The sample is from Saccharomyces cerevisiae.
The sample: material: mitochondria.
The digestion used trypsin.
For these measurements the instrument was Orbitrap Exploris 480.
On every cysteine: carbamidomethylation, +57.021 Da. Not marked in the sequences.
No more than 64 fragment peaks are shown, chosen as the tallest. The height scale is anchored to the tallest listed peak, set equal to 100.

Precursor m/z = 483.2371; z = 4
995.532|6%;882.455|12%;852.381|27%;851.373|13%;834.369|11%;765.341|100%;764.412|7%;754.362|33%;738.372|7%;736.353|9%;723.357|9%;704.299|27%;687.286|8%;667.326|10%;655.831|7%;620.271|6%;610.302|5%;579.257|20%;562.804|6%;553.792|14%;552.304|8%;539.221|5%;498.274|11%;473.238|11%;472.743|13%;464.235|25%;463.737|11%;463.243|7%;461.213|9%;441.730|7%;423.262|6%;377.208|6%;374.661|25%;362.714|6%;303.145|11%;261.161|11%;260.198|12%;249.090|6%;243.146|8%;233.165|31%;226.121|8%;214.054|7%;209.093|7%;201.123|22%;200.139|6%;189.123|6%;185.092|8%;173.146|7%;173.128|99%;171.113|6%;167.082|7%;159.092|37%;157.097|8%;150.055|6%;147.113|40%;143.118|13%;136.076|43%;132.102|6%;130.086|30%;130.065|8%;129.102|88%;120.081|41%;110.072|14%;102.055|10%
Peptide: TM[+15.9949]NKEWQ[+0.9840]LKSDEYLK
Probability correct: 95%
Modifications: oxidation on M2 and deamidation on Q7
Chemical formula: C85H132N20O29S
Monoisotopic mass: 1928.9190 Da
Precursor error: +0.2 ppm
Explained intensity: 38%
Measured neutral mass: 1928.919 Da
Order taken from the database: N3-E5
Annotation:
129.10  y1-H2O
136.08  imm. Y
147.11  y1
159.09  imm. W
754.36  y6
130.09  y1-NH3
553.79  y9-H2O(2+)
882.46  y7
260.20  y2
498.27  y8(2+)
102.06  imm. E
667.33  y5
736.35  y6-H2O
552.30  y4
185.09  b2-CH4SO
655.83  y10(2+)
441.73  y7(2+)
423.26  y3
249.09  b2
620.27  b5
562.80  y9(2+)
995.53  y8
610.30  y14(3+)